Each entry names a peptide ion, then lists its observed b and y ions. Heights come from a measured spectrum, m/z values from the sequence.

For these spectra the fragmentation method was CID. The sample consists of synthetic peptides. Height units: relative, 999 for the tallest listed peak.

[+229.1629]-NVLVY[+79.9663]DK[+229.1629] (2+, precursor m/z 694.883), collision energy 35
344.213 260 b1
376.276 659 y1
417.204 10 y4 2+
443.282 450 b2
473.746 10 y5 2+
491.303 60 y2
556.366 310 b3
655.434 999 b4
734.332 200 y3
833.401 270 y4
898.464 50 b5
946.485 589 y5
1013.491 699 b6
1045.553 130 y6

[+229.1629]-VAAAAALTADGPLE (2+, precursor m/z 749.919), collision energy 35
329.239 57 b1
358.197 200 y3
400.276 29 b2
415.219 314 y4
471.313 57 b3
530.246 514 y5
542.350 86 b4
601.283 400 y6
613.387 200 b5
684.424 742 b6
702.330 599 y7
797.508 999 b7
815.415 171 y8
886.452 114 y9
898.556 571 b8
957.489 57 y10
969.593 428 b9
1028.526 29 y11
1084.620 770 b10
1141.641 485 b11
1170.600 57 y13

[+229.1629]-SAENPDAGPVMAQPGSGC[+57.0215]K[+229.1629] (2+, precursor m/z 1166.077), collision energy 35
376.276 20 y1
388.239 30 b2
517.282 130 b3
536.306 30 y2
593.328 50 y3
631.325 240 b4
632.323 70 y10 2+
680.360 60 y4
680.849 10 y11 2+
728.378 40 b5
737.381 60 y5
834.434 999 y6
843.405 649 b6
850.919 20 y15 2+
914.442 210 b7
962.493 90 y7
971.463 180 b8
972.461 50 y17 2+
1033.530 180 y8
1068.516 20 b9
1167.584 20 b10
1263.639 10 y10
1298.625 130 b11
1360.691 150 y11
1369.662 150 b12
1417.713 200 y12
1488.750 410 y13
1497.720 400 b13
1603.777 20 y14
1651.795 10 b15
1700.830 160 y15
1814.873 50 y16

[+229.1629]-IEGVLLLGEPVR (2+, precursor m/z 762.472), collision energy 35
335.698 10 y6 2+
343.254 370 b1
371.240 679 y3
472.297 579 b2
500.283 60 y4
529.318 300 b3
557.304 310 y5
628.387 549 b4
670.388 300 y6
741.471 749 b5
783.472 300 y7
854.555 819 b6
896.556 470 y8
967.639 529 b7
995.625 130 y9
1024.660 230 b8
1052.646 929 y10
1153.703 999 b9
1181.689 879 y11
1250.756 20 b10
1349.824 140 b11

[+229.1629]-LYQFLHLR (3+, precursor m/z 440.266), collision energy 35
175.119 60 y1
213.135 180 y3 2+
269.677 120 y4 2+
288.203 190 y2
343.254 170 b1
407.240 20 y6 2+
425.262 999 y3
488.772 10 y7 2+
506.318 260 b2
516.297 130 b6 2+
538.346 480 y4
572.839 30 b7 2+
634.376 549 b3
685.414 260 y5
781.445 360 b4
894.529 100 b5

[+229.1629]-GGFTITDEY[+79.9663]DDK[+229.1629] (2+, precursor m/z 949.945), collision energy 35
287.192 30 b1
344.213 60 b2
376.276 859 y1
491.303 739 y2
547.218 10 y6 2+
592.329 260 b4
606.330 80 y3
654.284 10 y8 2+
704.808 50 y9 2+
705.413 400 b5
778.342 40 y10 2+
806.461 230 b6
849.359 140 y4
921.488 999 b7
978.402 260 y5
1050.531 160 b8
1093.429 240 y6
1194.476 529 y7
1293.560 60 b9
1307.561 130 y8
1408.587 659 b10
1523.614 679 b11
1555.677 40 y10
1612.698 40 y11

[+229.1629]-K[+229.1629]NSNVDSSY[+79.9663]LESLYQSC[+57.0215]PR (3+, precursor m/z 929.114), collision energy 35
272.172 20 y2
294.218 10 b1 2+
351.239 20 b2 2+
394.755 20 b3 2+
432.202 50 y3
451.777 160 b4 2+
501.311 100 b5 2+
519.234 110 y4
558.824 999 b6 2+
570.261 20 y9 2+
587.428 40 b1
602.340 110 b7 2+
645.856 130 b8 2+
647.293 180 y5
701.471 30 b2
748.318 30 y11 2+
767.371 120 b9 2+
788.503 10 b3
791.834 10 y12 2+
810.356 410 y6
823.913 220 b10 2+
835.350 20 y13 2+
888.435 539 b11 2+
892.863 40 y14 2+
902.546 440 b4
923.440 20 y7
931.951 20 b12 2+
942.398 10 y15 2+
988.493 70 b13 2+
1001.614 60 b5
1010.472 300 y8
1070.024 140 b14 2+
1099.957 30 y18 2+
1116.641 100 b6
1134.053 130 b15 2+
1139.515 160 y9
1177.569 40 b16 2+
1203.673 40 b7
1252.599 120 y10
1257.585 80 b17 2+
1290.705 20 b8
1306.111 40 b18 2+
1495.629 30 y11
1582.661 20 y12
1669.693 170 y13
1784.720 20 y14

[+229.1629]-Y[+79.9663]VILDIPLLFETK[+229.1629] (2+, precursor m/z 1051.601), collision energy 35
376.276 70 y1
473.200 100 b1
477.323 100 y2
572.268 100 b2
606.366 90 y3
685.352 170 b3
753.434 180 y4
798.436 180 b4
815.505 30 y12 2+
866.518 110 y5
913.463 999 b5
979.603 50 y6
1026.547 519 b6
1076.655 799 y7
1123.600 10 b7
1189.739 569 y8
1236.684 60 b8
1304.766 210 y9
1349.768 60 b9
1417.850 140 y10
1496.837 40 b10
1530.934 70 y11
1625.879 30 b11
1630.003 40 y12

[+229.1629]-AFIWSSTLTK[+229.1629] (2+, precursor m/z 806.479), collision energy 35
301.207 370 b1
376.276 270 y1
433.263 20 y6 2+
448.276 879 b2
477.323 240 y2
561.360 679 b3
590.407 210 y3
656.379 20 y9 2+
691.455 190 y4
747.439 390 b4
778.487 589 y5
834.471 260 b5
865.519 639 y6
921.503 90 b6
1022.551 120 b7
1051.599 999 y7
1135.635 110 b8
1164.683 300 y8
1236.683 120 b9
1311.751 210 y9

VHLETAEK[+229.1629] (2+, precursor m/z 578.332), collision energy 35
237.135 460 b2
350.219 410 b3
376.276 410 y1
460.269 30 y6 2+
479.261 260 b4
505.318 420 y2
528.798 470 y7 2+
651.346 260 b6
677.403 490 y4
780.389 180 b7
806.446 589 y5
919.530 999 y6

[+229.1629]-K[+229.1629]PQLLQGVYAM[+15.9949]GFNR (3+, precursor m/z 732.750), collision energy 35
406.773 20 b3 2+
463.315 40 b4 2+
493.252 10 y4
519.857 50 b5 2+
583.887 90 b6 2+
587.428 30 b1
612.397 80 b7 2+
661.932 80 b8 2+
711.324 999 y6
743.463 30 b9 2+
778.982 30 b10 2+
874.388 30 y7
1011.566 10 b14 2+
1030.477 30 y9
1038.708 10 b5
1158.536 10 y10

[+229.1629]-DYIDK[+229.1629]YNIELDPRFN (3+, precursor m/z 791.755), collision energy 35
533.283 290 y4
685.871 10 b7 2+
736.371 30 b4
742.414 10 b8 2+
806.935 20 b9 2+
920.990 999 b11 2+

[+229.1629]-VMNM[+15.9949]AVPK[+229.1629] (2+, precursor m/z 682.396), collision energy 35
329.239 83 b1
473.328 999 y2
574.322 83 b3
643.434 83 y4
792.395 83 b5
891.463 500 b6